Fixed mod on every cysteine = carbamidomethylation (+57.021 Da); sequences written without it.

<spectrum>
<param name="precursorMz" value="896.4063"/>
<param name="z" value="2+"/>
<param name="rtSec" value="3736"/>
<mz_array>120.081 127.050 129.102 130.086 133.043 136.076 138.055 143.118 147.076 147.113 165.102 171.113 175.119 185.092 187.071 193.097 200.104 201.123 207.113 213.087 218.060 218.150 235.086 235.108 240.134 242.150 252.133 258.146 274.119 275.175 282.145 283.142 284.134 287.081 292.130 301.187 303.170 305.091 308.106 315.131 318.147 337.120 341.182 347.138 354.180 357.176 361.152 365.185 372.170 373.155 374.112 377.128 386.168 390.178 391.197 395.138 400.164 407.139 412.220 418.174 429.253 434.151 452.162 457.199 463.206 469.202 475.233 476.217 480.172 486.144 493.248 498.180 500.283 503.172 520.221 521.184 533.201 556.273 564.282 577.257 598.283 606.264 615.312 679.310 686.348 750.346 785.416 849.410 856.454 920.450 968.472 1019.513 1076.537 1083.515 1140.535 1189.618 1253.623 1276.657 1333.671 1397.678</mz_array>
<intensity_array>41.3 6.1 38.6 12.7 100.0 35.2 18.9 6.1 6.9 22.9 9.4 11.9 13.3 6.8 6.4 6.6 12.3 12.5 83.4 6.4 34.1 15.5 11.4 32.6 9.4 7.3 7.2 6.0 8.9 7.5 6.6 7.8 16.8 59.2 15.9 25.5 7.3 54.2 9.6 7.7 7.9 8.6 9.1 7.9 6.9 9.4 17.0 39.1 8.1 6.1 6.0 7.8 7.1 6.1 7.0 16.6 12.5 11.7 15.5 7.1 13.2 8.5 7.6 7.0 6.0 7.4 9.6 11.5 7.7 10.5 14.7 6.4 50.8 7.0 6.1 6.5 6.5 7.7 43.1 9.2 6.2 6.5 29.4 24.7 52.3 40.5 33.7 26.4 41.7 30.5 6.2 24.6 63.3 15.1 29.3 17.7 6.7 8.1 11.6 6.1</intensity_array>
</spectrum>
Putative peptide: SFCGSLGYAVADAQM(ox)AK (99%)
Calculated mass: 1790.7968 Da | Mass error: +0.7 ppm | Share of listed intensity explained: 74% | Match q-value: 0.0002 | Precursor neutral mass: 1790.798 Da | Order taken from the database: S1-F2
Explained peaks: 147.113 = y1 | 218.150 = y2 | 365.185 = y3 | 493.248 = y4 | 564.282 = y5 | 679.310 = y6 | 750.346 = y7 | 849.410 = y8 | 920.450 = y9 | 1083.515 = y10 | 1140.535 = y11 | 1253.623 = y12 | 1397.678 = y14 | 235.108 = b2 | 395.138 = b3 | 452.162 = b4 | 129.102 = y1-H2O | 130.086 = y1-NH3 | 201.123 = y2-NH3 | 301.187 = y3-CH4SO | 475.233 = y4-H2O | 476.217 = y4-NH3 | 500.283 = y5-CH4SO | 615.312 = y6-CH4SO | 686.348 = y7-CH4SO | 785.416 = y8-CH4SO | 856.454 = y9-CH4SO | 1019.513 = y10-CH4SO | 1076.537 = y11-CH4SO | 1189.618 = y12-CH4SO | 1276.657 = y13-CH4SO | 1333.671 = y14-CH4SO | 377.128 = b3-H2O | 434.151 = b4-H2O | 521.184 = b5-H2O | 207.113 = a2 | 240.134 = internal GSL-H2O | 242.150 = internal AVA | 258.146 = internal GSL | 287.081 = internal CGS-H2O | 292.130 = internal GYA | 305.091 = internal CGS | 315.131 = internal DAQ | 347.138 = internal AQM(ox) | 357.176 = internal AVAD | 386.168 = internal ADAQ | 391.197 = internal GYAV | 418.174 = internal CGSL | 120.081 = Imm-F | 133.043 = Imm-C(cam) | 136.076 = Imm-Y

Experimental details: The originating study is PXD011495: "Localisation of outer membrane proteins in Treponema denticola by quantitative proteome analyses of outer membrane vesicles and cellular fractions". The material is from Treponema denticola ATCC 35405. Sample conditions: strain: ATCC 35405. Proteins were subjected to digestion with trypsin. Data were collected on Q Exactive.